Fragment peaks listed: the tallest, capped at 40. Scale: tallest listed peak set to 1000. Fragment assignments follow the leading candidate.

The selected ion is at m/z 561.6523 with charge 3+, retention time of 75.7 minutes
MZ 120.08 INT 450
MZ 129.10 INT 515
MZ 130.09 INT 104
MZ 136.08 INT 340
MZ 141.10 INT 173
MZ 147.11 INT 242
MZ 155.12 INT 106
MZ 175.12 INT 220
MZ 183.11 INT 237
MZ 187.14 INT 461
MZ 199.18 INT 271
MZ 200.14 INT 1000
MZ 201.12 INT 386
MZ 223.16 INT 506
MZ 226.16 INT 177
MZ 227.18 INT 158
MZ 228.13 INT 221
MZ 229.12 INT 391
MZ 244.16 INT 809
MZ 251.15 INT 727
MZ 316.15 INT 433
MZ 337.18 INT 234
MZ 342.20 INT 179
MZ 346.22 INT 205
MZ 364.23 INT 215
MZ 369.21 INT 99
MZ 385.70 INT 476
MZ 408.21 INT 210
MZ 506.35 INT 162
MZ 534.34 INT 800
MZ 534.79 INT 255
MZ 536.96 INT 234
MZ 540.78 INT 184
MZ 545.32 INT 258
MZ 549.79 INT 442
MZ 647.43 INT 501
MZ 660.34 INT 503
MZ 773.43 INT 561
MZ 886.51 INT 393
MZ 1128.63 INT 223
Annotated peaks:
* 175.12 = y1
* 545.32 = y4
* 660.34 = y5
* 773.43 = y6
* 886.51 = y7
* 1128.63 = y9
* 228.13 = b2
* 200.14 = a2
* 342.20 = int. IEV
Candidate: NIEVVELLLDK[+114.0429]GAR
Est. probability: 0.99
Elemental formula: C73H127N21O24; Theoretical neutral mass: 1681.9363 Da; Explained intensity: 25%; Backbone bonds with an ion: 7 of 13; Residues whose order the peaks leave open: N1-I2, E3-V5, E6-L7, K11-A13

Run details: Sample origin: Mus musculus. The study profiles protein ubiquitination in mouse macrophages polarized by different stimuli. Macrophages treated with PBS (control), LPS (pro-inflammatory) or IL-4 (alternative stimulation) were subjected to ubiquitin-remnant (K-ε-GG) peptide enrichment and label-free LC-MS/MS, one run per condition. Sample conditions: material: macrophages; treatment: interleukin-4; extract: K-ε-GG ubiquitin remnant peptide enrichment. The protein sample was treated with trypsin for digestion. The instrument was Q Exactive, and the fragmentation method was HCD.